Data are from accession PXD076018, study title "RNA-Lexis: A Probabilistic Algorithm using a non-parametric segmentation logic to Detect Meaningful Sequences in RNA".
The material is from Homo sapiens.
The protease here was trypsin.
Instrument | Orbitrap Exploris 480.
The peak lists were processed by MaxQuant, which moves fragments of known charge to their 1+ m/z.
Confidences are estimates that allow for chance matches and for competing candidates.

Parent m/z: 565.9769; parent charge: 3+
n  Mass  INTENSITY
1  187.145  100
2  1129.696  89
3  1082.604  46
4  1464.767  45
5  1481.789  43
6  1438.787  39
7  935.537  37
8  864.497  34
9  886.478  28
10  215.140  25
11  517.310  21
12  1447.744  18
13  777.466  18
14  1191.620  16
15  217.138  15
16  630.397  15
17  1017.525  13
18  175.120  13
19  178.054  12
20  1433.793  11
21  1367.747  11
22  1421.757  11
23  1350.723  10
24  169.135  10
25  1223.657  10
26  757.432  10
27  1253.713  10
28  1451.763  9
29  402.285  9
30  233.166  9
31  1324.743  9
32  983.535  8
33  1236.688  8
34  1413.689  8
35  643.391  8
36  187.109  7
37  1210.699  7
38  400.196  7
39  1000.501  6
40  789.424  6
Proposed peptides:
1) TLNNK[Carbamyl]FASFIDKVR - medium
2) [Carbamyl]-TLNNKFASFIDKVR - very low
The site of the modification is ambiguous.
Measured neutral mass: 1694.909 Da
Marked peaks for the first candidate:
* 175.120 = y1
* 187.145 = a2
* 215.140 = b2
* 400.196 = NNK[Carbamyl] internal
* 402.285 = y3
* 517.310 = y4
* 630.397 = y5
* 777.466 = y6
* 789.424 = y13-NH3++
* 864.497 = y7
* 935.537 = y8
* 1082.604 = y9
* 1236.688 = y10-NH3
* 1253.713 = y10
* 1350.723 = y11-NH3
* 1367.747 = y11
* 1464.767 = y12-NH3
* 1481.789 = y12